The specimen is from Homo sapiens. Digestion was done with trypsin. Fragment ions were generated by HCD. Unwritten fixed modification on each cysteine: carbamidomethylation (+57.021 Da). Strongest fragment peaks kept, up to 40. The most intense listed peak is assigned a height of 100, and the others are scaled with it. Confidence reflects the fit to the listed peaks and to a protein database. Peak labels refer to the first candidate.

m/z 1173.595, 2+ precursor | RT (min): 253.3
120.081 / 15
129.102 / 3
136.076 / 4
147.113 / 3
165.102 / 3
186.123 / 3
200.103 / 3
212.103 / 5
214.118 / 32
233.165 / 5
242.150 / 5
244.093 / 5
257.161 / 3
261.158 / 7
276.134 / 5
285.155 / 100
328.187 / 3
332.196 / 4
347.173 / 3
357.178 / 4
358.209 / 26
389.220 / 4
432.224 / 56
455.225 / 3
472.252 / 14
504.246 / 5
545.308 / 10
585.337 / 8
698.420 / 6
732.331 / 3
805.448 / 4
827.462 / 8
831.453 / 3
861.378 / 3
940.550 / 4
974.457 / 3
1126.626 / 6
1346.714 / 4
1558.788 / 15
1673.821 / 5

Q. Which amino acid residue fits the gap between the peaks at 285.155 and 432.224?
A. Between the peaks lies a gap of 147.069, matching phenylalanine (F), for which the residue mass is 147.068.

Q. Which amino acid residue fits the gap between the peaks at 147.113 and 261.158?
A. Taking the difference yields 114.045, in agreement with asparagine (N), residue mass 114.043.

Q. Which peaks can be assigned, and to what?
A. b3 at 285.16, b4 at 432.22, b2 at 214.12, y3 at 358.21, immonium F at 120.08, y13 at 1558.79, y4 at 472.25, b5 at 545.31, y5 at 585.34, y7 at 827.46, y2 at 261.16, y6 at 698.42, y9 at 1126.63, int FIQD at 504.25, y14 at 1673.82, int IQ at 242.15, int QD at 244.09, int NP at 212.10, int IQD at 357.18, int FIQ at 389.22, y8 at 940.55, immonium Y at 136.08, int LAF at 332.20, y11 at 1346.71, int PDGYWI at 732.33, y4-NH3 at 455.23, y1 at 147.11, y1-H2O at 129.10, a3 at 257.16, a2 at 186.12

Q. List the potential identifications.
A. (carb)-GLAFIQDPDGYWIEILNPNK
Probability: 99%
Not ruled out: none close

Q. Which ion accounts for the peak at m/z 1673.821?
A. m/z 1673.821 is due to y14, that is, the last 14 residues (DPDGYWIEILNPNK), charge 1+.

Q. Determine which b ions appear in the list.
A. b2, b3, b4 and b5.

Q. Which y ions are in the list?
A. y1, y2, y3, y4, y5, y6, y7, y8, y9, y11, y13 and y14.